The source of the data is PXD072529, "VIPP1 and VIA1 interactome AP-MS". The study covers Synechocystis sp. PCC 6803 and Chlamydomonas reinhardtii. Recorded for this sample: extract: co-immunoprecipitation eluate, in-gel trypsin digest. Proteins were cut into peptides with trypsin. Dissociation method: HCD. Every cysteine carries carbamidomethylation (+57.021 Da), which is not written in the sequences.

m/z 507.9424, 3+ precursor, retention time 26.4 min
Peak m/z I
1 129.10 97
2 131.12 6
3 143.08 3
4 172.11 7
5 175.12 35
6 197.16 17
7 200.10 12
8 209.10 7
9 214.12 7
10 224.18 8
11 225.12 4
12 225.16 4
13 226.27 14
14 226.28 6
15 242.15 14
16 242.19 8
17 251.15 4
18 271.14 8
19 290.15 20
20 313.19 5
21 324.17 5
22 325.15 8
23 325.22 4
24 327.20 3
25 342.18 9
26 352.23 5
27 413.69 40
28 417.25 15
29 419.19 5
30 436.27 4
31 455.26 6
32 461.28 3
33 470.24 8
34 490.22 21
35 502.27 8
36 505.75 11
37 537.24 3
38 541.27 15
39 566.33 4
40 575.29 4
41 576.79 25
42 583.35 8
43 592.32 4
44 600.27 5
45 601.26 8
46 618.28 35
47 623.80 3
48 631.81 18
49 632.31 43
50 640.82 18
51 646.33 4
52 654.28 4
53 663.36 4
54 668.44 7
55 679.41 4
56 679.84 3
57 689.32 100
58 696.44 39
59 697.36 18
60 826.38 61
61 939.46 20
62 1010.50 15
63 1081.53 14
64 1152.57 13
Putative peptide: KLQAAALHAQAEDR
Estimated confidence: 99%
Theoretical neutral mass: 1520.8059 Da; Mass error: -0.4 ppm; Share of listed intensity explained: 78%; Cleavages seen: 13 of 13; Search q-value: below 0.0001; Protein: Eukaryotic translation initiation factor 3 subunit A (CHLRE_13g564250v5, A0A2K3CZ51); Taxon: Chlamydomonas reinhardtii; Order not fixed by the main ion series: none
Peaks accounted for:
* 689.32 = y6
* 826.38 = y7
* 632.31 = y12-NH3 2+
* 413.69 = y7 2+
* 696.44 = b7
* 618.28 = y5
* 175.12 = y1
* 576.79 = y11 2+
* 490.22 = y4
* 290.15 = y2
* 939.46 = y8
* 631.81 = y12-H2O 2+
* 640.82 = y12 2+
* 697.36 = y13 2+
* 541.27 = y10 2+
* 1010.50 = y9
* 417.25 = b8 2+
* 242.15 = int. LQ
* 1081.53 = y10
* 1152.57 = y11
* 200.10 = int. QA
* 505.75 = y9 2+
* 342.18 = int. QAAA
* 583.35 = b6
* 224.18 = b2-H2O
* 271.14 = int. QAA
* 601.26 = y5-NH3
* 470.24 = y8 2+
* 242.19 = b2
* 502.27 = precursor-NH3 3+
* 668.44 = a7
* 209.10 = int. HA
* 214.12 = int. AAA
* 172.11 = int. QA-CO
* 352.23 = b3-H2O
* 600.27 = y5-H2O
* 313.19 = int. LQA
* 419.19 = y3
* 679.41 = b7-NH3
* 225.16 = b2-NH3
* 251.15 = int. LH
* 566.33 = b6-NH3
* 327.20 = int. AAAL
* 143.08 = int. AA